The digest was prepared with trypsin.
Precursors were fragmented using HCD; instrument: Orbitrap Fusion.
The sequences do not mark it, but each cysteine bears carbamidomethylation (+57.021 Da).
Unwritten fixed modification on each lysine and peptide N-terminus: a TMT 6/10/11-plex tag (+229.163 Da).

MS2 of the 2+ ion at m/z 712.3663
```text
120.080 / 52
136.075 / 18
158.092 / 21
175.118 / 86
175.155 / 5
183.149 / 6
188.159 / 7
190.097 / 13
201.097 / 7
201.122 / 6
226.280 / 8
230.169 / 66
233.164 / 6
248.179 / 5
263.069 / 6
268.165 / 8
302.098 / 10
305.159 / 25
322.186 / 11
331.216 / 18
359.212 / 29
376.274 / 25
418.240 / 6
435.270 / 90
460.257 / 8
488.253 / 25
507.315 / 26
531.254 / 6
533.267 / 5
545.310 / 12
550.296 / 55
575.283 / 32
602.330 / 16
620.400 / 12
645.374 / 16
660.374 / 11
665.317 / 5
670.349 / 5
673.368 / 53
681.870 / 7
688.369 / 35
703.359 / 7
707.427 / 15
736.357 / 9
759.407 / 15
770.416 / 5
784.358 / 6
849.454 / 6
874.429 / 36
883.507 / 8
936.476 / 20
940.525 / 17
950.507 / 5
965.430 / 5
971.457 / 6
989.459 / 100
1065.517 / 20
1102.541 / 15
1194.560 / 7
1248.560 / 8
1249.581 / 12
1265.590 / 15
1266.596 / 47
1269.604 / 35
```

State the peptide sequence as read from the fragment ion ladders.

Charge 2+ and m/z 712.3663 put the neutral mass of the precursor at 1422.718 Da.

Series: y; read from: C-terminus; start: water plus a proton (19.018):
y1 175.118: +156.100 = R
y2 322.186: +147.068 = F
y3 435.270: +113.084 = L/I
y4 550.296: +115.026 = D
y5 665.317: +115.021 = D
y6 736.357: +71.040 = A
y8 936.476: +200.119 = a gap that fits L/I + S, or T + V (order open)
y9 1065.517: +129.041 = E
What is left from the last y ion to MH+: 358.21 = E with the terminal +229.16

b series, reading in from the N-terminus, initial value a proton (1.007):
b1 359.212: +358.205 = E with the terminal +229.16
b2 488.253: +129.041 = E
b3 575.283: +87.030 = S
b4 688.369: +113.086 = L/I
b5 759.407: +71.038 = A
b6 874.429: +115.022 = D
b7 989.459: +115.030 = D
b8 1102.541: +113.082 = L/I
Last b ion to MH+ minus water: 303.17 = a gap that fits F + R (order open)

The matched peptide reads EESLADDLFR and has a calculated mass of 1422.719 Da. Telling L from I takes more than these masses.

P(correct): 99%
Identified fragments: 989.459 (b7); 435.270 (y3); 175.118 (y1); 230.169 (cleaved tag); 550.296 (y4); 120.080 (immonium F); 874.429 (b6); 688.369 (b4); 575.283 (b3); 359.212 (b1); 305.159 (y2-NH3); 488.253 (b2); 158.092 (y1-NH3); 1065.517 (y9); 936.476 (y8); 331.216 (a1); 759.407 (b5); 1102.541 (b8); 660.374 (a4); 322.186 (y2); 302.098 (internal ADD); 736.357 (y6); 460.257 (a2); 703.359 (precursor-H2O^2+); 201.122 (internal SL); 418.240 (y3-NH3); 533.267 (y9^2+); 665.317 (y5)